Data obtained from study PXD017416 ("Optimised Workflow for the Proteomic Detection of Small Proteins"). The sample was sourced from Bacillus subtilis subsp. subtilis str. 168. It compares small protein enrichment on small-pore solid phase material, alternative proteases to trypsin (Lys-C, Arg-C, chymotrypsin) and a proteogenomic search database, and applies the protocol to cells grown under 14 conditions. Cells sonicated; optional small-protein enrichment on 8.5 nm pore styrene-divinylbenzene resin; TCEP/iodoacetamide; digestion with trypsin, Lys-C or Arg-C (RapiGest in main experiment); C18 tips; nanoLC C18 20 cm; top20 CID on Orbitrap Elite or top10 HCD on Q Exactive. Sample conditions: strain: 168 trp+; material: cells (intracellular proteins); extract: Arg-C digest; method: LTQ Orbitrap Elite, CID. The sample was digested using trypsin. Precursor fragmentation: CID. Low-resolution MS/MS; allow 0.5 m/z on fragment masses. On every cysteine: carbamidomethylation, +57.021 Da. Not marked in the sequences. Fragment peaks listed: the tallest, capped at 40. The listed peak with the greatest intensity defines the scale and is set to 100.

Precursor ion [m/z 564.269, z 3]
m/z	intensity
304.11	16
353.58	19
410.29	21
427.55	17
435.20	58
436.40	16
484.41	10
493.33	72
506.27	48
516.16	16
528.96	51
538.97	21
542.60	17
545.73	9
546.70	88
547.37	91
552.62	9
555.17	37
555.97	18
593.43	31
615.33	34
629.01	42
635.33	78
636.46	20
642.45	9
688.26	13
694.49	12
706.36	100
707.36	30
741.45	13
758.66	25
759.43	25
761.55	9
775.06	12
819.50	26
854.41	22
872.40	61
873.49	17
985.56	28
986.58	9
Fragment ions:
* 304.11 = y(2) +ER
* 435.20 = y(3) +M
* 506.27 = y(4) +A
* 635.33 = y(5) +E
* 706.36 = y(6) +A
* 819.50 = y(7) +I
* 410.29 = y(7)(2+)
* 538.97 = y(10)(2+) +GSL
* 775.06 = y(14)(2+)
* 516.16 = b(5)
* 615.33 = b(6) +V
* 872.40 = b(9) +GSL
* 985.56 = b(10) +I
* 493.33 = b(10)(2+)
* 528.96 = b(11)(2+) +A
* 593.43 = b(12)(2+) +E
* 629.01 = b(13)(2+) +A
* 694.49 = b(14)(2+) +M
* 688.26 = y(6)-H2O
* 854.41 = b(9)-H2O
* 484.41 = b(10)-H2O(2+)
* 636.46 = y(5)+i
* 707.36 = y(6)+i
* 873.49 = b(9)+i
* 986.58 = b(10)+i
Possible identities:
1) AADEEVGSLIAEAMER (near certain, 99%)
Theoretical neutral mass: 1689.7880 Da
Bond coverage: 9 of 15
Specificity: one end was not made by the enzyme
Order not fixed by the main ion series: D3-E5, G7-L9, E15-R16